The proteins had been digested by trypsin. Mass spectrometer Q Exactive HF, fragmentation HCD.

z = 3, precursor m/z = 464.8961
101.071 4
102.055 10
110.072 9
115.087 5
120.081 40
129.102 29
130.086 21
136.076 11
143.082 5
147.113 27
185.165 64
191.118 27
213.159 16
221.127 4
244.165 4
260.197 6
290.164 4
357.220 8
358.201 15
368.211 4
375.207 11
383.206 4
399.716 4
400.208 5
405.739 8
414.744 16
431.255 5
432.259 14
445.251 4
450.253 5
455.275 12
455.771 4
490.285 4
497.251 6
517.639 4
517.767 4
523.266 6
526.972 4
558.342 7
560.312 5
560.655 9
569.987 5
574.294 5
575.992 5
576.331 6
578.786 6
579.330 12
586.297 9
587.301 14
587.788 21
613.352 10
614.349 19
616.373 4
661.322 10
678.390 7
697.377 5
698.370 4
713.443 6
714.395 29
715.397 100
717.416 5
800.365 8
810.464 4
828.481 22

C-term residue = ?
Lysine, i.e. K.

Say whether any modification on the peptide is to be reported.
No modification to report.

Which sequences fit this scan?
AFEETRHFPMK (secure)

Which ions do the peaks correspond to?
imm E	102.055
imm H	110.072
imm F	120.081
y1-H2O	129.102
y1-NH3	130.086
y1	147.113
a2	191.118
y3	375.207
y8²⁺	523.266
y9-H2O²⁺	578.786
y9²⁺	587.788
y10²⁺	661.322

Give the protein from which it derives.
Phosphatidylinositol 3,4,5-trisphosphate-dependent Rac exchanger 1 protein (Prex1, Q69ZK0), residues 1235 to 1245.

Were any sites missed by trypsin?
1 skipped, after R6.